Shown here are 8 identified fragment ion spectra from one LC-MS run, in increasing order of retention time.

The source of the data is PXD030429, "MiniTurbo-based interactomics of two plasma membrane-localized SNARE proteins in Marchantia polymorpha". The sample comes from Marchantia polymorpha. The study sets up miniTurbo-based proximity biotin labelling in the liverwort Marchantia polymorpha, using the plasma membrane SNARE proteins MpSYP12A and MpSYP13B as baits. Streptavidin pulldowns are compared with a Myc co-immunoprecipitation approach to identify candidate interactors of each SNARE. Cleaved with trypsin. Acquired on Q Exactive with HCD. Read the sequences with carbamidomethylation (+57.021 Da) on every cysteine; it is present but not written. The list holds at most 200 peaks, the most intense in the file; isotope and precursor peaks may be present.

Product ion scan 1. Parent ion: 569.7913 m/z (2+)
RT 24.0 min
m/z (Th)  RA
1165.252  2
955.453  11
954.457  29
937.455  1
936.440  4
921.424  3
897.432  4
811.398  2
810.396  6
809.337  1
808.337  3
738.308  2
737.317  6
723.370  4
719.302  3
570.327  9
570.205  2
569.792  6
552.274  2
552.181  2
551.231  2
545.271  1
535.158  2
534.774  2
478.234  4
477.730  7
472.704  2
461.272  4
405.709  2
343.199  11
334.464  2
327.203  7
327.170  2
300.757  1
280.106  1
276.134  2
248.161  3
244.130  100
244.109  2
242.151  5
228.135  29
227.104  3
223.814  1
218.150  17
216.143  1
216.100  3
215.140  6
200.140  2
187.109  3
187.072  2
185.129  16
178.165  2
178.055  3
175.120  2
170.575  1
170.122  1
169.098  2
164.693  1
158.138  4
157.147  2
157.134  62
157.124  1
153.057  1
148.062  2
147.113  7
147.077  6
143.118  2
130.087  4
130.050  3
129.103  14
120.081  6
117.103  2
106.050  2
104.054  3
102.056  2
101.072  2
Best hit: AIGSSFDKDAK, 99%
Annotated peaks: 120.081 = F immonium; 129.103 = y1-H2O; 130.087 = y1-NH3; 147.113 = y1; 157.134 = a2; 158.138 = a2 iso1; 185.129 = b2; 187.072 = internal DA; 200.140 = y2-H2O; 218.150 = y2; 242.151 = b3; 244.130 = internal DK; 405.709 = y7++; 461.272 = y4; 477.730 = y9++; 478.234 = internal SFDK; 545.271 = b6-H2O; 569.792 = parent++; 723.370 = y6; 810.396 = y7; 811.398 = y7 iso1; 897.432 = y8; 921.424 = b9; 936.440 = y9-H2O; 954.457 = y9; 955.453 = y9 iso1

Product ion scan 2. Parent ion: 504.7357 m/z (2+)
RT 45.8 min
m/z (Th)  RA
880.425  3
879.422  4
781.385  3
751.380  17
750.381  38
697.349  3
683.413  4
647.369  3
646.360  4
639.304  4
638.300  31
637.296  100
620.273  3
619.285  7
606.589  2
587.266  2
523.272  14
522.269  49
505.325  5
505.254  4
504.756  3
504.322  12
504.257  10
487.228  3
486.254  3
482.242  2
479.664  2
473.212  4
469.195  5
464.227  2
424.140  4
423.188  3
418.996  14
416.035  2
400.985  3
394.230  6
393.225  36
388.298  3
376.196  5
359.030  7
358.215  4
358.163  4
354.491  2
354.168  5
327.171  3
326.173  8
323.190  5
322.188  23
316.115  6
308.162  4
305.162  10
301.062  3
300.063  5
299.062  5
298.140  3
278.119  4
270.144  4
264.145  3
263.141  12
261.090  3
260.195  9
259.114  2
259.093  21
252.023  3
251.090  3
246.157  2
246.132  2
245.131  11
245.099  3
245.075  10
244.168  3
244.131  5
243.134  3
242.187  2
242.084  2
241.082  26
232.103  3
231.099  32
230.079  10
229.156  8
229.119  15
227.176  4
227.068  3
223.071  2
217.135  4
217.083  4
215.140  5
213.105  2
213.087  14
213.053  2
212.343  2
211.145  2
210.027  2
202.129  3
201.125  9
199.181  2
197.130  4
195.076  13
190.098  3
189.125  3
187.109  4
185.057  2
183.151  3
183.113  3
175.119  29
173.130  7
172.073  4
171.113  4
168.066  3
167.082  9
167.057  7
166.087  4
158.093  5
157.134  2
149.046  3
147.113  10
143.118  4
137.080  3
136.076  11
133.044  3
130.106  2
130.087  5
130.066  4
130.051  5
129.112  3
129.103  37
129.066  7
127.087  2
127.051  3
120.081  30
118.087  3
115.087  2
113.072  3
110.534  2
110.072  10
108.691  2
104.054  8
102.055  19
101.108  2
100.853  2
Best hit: EEIDEAFR, 99%
Annotated peaks: 102.055 = a1; 120.081 = F immonium; 158.093 = y1-NH3; 175.119 = y1; 201.125 = internal ID-CO; 202.129 = internal ID-CO iso1; 215.140 = internal EI-CO; 217.083 = internal DE-CO; 227.068 = internal DE-H2O; 229.119 = internal ID; 231.099 = a2; 232.103 = a2 iso1; 241.082 = b2-H2O; 242.084 = b2-H2O iso1; 243.134 = internal EI; 245.075 = internal DE; 259.093 = b2; 305.162 = y2-NH3; 316.115 = internal DEA; 322.188 = y2; 323.190 = y2 iso1; 354.168 = b3-H2O; 358.163 = internal EID; 376.196 = y3-NH3; 393.225 = y3; 394.230 = y3 iso1; 469.195 = b4-H2O; 504.257 = y4-H2O; 522.269 = y4; 523.272 = y4 iso1; 619.285 = y5-H2O; 620.273 = y5-NH3; 637.296 = y5; 638.300 = y5 iso1; 639.304 = y5 iso2; 750.381 = y6; 751.380 = y6 iso1; 879.422 = y7; 880.425 = y7 iso1

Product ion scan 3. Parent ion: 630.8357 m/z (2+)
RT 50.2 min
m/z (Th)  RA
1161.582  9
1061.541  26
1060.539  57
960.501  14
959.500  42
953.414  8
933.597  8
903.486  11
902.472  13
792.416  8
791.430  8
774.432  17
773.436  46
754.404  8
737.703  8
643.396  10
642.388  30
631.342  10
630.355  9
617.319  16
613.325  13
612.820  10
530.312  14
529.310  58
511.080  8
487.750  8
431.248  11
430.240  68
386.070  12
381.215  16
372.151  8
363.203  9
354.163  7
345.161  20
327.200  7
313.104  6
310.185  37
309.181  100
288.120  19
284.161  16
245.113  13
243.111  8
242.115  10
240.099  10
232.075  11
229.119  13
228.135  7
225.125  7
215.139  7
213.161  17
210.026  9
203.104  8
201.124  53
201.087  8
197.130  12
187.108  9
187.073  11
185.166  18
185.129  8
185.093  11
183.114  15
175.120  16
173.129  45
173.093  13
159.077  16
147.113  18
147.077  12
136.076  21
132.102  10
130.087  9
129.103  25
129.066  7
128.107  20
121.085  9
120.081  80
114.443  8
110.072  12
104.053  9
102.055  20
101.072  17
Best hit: VTTGEMIVGPTR, 99%
Annotated peaks: 102.055 = E immonium; 104.053 = M immonium; 173.129 = a2; 175.120 = y1; 183.114 = b2-H2O; 201.124 = b2; 284.161 = b3-H2O; 288.120 = internal TGE; 430.240 = y4; 431.248 = y4 iso1; 529.310 = y5; 530.312 = y5 iso1; 642.388 = y6; 643.396 = y6 iso1; 773.436 = y7; 902.472 = y8; 959.500 = y9; 960.501 = y9 iso1; 1060.539 = y10; 1061.541 = y10 iso1; 1161.582 = y11

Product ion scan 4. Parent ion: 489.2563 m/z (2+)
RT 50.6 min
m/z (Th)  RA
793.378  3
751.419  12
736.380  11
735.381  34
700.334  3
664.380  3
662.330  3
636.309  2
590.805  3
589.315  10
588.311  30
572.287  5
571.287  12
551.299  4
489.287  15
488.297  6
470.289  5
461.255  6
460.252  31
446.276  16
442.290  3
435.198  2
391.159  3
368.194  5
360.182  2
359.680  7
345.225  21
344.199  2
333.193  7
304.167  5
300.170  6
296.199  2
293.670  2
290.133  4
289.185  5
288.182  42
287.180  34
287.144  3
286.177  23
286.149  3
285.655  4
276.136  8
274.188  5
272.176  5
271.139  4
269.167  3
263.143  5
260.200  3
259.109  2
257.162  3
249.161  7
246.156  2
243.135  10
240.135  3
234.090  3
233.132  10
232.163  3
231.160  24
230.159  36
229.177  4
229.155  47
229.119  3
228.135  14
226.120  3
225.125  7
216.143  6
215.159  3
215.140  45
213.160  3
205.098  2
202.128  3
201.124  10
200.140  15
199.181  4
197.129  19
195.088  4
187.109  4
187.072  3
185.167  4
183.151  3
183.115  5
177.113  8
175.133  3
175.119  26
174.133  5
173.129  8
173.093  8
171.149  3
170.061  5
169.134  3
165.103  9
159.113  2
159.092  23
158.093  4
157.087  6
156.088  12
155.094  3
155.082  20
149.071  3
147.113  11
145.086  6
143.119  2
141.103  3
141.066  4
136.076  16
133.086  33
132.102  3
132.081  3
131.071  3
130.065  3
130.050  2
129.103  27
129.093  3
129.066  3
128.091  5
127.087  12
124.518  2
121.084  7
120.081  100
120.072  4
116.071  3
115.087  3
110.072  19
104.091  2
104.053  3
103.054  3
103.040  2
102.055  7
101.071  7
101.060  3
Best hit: ELFQDAVR, 99%
Annotated peaks: 101.071 = Q immonium; 102.055 = a1; 120.081 = F immonium; 121.084 = F immonium iso1; 158.093 = y1-NH3; 175.119 = y1; 215.140 = a2; 216.143 = a2 iso1; 225.125 = b2-H2O; 243.135 = b2; 257.162 = y2-NH3; 274.188 = y2; 285.655 = y5-H2O++; 286.149 = y5-NH3++; 345.225 = y3; 359.680 = y6-NH3++; 360.182 = y6-NH3++ iso1; 368.194 = y6++; 460.252 = y4; 461.255 = y4 iso1; 571.287 = y5-NH3; 572.287 = y5-NH3 iso1; 588.311 = y5; 589.315 = y5 iso1; 735.381 = y6; 736.380 = y6 iso1

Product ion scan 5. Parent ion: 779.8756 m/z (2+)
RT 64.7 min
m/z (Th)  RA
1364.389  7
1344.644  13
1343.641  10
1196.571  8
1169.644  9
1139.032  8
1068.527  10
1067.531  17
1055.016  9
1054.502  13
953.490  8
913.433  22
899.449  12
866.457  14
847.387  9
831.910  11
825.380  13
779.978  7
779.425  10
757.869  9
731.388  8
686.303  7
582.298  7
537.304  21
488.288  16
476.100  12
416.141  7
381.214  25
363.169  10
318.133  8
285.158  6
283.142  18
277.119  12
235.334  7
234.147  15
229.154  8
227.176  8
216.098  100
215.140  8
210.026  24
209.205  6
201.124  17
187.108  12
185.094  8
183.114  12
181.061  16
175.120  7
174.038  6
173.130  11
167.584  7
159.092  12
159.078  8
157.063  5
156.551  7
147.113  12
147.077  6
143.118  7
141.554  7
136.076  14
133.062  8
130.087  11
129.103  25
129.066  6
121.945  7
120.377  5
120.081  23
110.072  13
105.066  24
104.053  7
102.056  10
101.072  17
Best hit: SQFENSSEIGVFSK, 99%
Annotated peaks: 101.072 = Q immonium; 102.056 = E immonium; 120.081 = F immonium; 129.103 = y1-H2O; 130.087 = y1-NH3; 147.113 = y1; 216.098 = b2; 234.147 = y2; 363.169 = b3; 381.214 = y3; 537.304 = y5; 866.457 = y8; 953.490 = y9; 1067.531 = y10; 1068.527 = y10 iso1; 1196.571 = y11; 1343.641 = y12; 1344.644 = y12 iso1

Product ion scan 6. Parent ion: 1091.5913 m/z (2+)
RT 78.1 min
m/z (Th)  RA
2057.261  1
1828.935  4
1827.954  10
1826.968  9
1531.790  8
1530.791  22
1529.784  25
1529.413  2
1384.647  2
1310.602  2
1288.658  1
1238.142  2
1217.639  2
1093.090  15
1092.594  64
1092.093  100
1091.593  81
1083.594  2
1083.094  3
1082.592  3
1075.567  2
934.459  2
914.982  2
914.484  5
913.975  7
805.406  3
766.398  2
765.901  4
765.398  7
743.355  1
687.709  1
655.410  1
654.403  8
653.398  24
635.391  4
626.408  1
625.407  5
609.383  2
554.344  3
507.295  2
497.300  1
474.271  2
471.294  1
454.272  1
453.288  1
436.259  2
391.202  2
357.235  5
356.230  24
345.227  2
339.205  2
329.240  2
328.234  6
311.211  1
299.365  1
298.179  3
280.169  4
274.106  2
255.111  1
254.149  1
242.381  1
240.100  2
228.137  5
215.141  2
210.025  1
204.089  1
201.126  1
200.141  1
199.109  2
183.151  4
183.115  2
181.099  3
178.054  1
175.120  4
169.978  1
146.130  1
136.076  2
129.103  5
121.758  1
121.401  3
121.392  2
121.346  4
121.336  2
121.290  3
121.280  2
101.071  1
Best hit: KAGVPTVPGSAGLIETTEEAVR, 99%
Annotated peaks: 175.120 = y1; 181.099 = internal PT-H2O; 183.115 = b2-NH3; 199.109 = internal PT; 200.141 = b2; 201.126 = internal TV; 228.137 = internal AGV; 254.149 = internal GVP; 280.169 = internal VPT-H2O; 298.179 = internal VPT; 328.234 = a4; 329.240 = a4 iso1; 339.205 = b4-NH3; 345.227 = y3; 356.230 = b4; 357.235 = b4 iso1; 436.259 = b5-NH3; 453.288 = b5; 474.271 = y4; 625.407 = a7; 626.408 = a7 iso1; 635.391 = b7-H2O; 653.398 = b7; 654.403 = b7 iso1; 655.410 = b7 iso2; 765.398 = y15++; 765.901 = y15++ iso1; 766.398 = y15++ iso2; 805.406 = y7; 913.975 = y18++; 914.484 = y18++ iso1; 914.982 = y18++ iso2; 934.459 = y8; 1082.592 = parent-H2O++; 1083.094 = parent-H2O++ iso1; 1083.594 = parent-H2O++ iso2; 1091.593 = parent++; 1092.093 = parent++ iso1; 1092.594 = parent++ iso2; 1093.090 = parent++ iso3; 1217.639 = y11; 1288.658 = y12; 1529.784 = y15; 1530.791 = y15 iso1; 1531.790 = y15 iso2; 1826.968 = y18

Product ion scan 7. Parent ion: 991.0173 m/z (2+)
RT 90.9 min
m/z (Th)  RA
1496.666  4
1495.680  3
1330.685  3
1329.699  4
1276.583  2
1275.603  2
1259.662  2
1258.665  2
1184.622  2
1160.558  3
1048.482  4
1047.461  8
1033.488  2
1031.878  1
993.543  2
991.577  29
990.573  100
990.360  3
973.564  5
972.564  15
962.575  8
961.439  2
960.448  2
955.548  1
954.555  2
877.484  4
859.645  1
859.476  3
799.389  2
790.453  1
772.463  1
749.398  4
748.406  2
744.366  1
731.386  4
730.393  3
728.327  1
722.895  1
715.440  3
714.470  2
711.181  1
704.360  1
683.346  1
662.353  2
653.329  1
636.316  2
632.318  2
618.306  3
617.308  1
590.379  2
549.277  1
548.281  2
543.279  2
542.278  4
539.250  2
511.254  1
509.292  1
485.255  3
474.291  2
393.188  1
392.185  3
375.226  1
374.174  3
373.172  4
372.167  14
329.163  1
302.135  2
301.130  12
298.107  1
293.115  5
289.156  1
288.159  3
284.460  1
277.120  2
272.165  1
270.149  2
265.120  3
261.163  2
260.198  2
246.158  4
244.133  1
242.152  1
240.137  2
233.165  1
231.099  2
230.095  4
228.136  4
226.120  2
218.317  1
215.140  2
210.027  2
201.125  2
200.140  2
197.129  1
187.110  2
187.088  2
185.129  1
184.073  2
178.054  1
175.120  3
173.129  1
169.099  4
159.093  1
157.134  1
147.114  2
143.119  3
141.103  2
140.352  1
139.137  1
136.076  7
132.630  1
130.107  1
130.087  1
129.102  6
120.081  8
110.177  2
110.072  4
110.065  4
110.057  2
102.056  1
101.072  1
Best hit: EYVFIANSDNLGAIVDLK, 95%
Annotated peaks: 102.056 = a1; 120.081 = F immonium; 129.102 = y1-H2O; 130.087 = y1-NH3; 130.107 = y1-H2O iso1; 136.076 = Y immonium; 147.114 = y1; 260.198 = y2; 265.120 = a2; 293.115 = b2; 375.226 = y3; 392.185 = b3; 393.188 = b3 iso1; 474.291 = y4; 511.254 = a4; 539.250 = b4; 715.440 = y7; 1258.665 = y12; 1259.662 = y12 iso1; 1329.699 = y13

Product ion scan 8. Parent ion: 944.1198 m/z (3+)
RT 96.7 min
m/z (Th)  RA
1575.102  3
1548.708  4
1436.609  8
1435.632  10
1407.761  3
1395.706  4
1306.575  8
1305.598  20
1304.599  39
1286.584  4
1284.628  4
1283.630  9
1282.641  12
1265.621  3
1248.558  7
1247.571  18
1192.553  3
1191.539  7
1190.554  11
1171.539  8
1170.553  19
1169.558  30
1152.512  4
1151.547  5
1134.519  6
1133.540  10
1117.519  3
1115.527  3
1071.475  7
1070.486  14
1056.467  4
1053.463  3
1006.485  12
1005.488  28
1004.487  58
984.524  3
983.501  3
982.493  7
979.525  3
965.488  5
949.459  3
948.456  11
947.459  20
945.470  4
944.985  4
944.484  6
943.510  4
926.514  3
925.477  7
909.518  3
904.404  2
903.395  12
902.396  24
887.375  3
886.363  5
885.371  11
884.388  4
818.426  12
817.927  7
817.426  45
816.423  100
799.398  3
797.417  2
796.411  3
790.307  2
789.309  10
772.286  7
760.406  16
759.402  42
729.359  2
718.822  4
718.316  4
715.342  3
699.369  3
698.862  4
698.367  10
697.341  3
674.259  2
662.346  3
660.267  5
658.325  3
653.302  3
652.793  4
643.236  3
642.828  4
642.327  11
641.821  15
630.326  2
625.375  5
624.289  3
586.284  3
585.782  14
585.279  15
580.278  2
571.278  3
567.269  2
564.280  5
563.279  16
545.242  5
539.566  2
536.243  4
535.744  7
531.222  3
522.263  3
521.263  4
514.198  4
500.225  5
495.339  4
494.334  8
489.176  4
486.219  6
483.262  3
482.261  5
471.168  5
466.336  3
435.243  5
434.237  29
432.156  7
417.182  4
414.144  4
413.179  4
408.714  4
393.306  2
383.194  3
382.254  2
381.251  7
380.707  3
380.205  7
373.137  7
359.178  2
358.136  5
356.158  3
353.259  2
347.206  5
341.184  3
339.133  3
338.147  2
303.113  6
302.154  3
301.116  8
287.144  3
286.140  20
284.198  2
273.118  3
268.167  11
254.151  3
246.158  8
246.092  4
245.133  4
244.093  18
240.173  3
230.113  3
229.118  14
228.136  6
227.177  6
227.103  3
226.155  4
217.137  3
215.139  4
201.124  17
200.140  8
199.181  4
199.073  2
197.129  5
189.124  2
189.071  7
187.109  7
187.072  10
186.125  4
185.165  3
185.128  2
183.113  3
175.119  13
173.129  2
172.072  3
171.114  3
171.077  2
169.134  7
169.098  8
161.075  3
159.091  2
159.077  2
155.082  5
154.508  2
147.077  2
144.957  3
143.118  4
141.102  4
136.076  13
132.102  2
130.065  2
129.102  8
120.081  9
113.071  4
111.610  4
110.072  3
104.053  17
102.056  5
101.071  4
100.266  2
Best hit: DLGMNEELPAVLLMGGGEGMGPVESTAR, 99%
Annotated peaks: 102.056 = E immonium; 104.053 = M immonium; 141.102 = internal PA-CO; 143.118 = internal LG-CO; 155.082 = internal GP; 159.077 = internal GE-CO; 161.075 = internal GM-CO; 169.098 = internal PA; 169.134 = internal PV-CO; 171.114 = internal LG; 172.072 = internal GGG; 175.119 = y1; 187.072 = internal GE; 189.071 = internal GM; 197.129 = internal PV; 199.181 = internal LL-CO; 201.124 = a2; 217.137 = internal LM-CO; 227.177 = internal LL; 229.118 = b2; 244.093 = internal NE; 245.133 = internal LM; 246.092 = internal MN; 246.158 = y2; 254.151 = internal GPV; 268.167 = internal PAV; 284.198 = internal AVL; 286.140 = b3; 287.144 = b3 iso1; 301.116 = internal GGGE; 302.154 = internal LGM; 303.113 = internal GMN; 347.206 = y3; 359.178 = internal LMGG; 373.137 = internal NEE; 380.205 = y7++; 380.707 = y7++ iso1; 381.251 = internal LPAV; 382.254 = internal LPAV iso1; 383.194 = internal GPVE; 408.714 = y8++; 417.182 = b4; 432.156 = internal GMNE; 434.237 = y4; 435.243 = y4 iso1; 486.219 = internal NEEL; 494.334 = internal PAVLL; 495.339 = internal PAVLL iso1; 514.198 = b5-NH3; 531.222 = b5; 563.279 = y5; 564.280 = y5 iso1; 567.269 = y11++; 624.289 = y13++; 625.375 = internal PAVLLM; 643.236 = b6-NH3; 652.793 = y14++; 660.267 = b6; 662.346 = y6; 718.316 = y15++; 718.822 = y15++ iso1; 759.402 = y7; 760.406 = y7 iso1; 772.286 = b7-NH3; 789.309 = b7; 790.307 = b7 iso1; 799.398 = y8-NH3; 816.423 = y8; 817.426 = y8 iso1; 818.426 = y8 iso2; 884.388 = b8-H2O; 885.371 = b8-NH3; 902.396 = b8; 903.395 = b8 iso1; 904.404 = b8 iso2; 947.459 = y9; 948.456 = y9 iso1; 949.459 = y9 iso2; 1004.487 = y10; 1005.488 = y10 iso1; 1006.485 = y10 iso2; 1053.463 = b10-NH3; 1070.486 = b10; 1115.527 = y11-H2O; 1133.540 = y11; 1151.547 = b11-H2O; 1152.512 = b11-NH3; 1169.558 = b11; 1170.553 = b11 iso1; 1190.554 = y12; 1247.571 = y13; 1265.621 = b12-NH3; 1282.641 = b12; 1286.584 = y14-H2O; 1304.599 = y14; 1305.598 = y14 iso1; 1395.706 = b13; 1435.632 = y15; 1548.708 = y16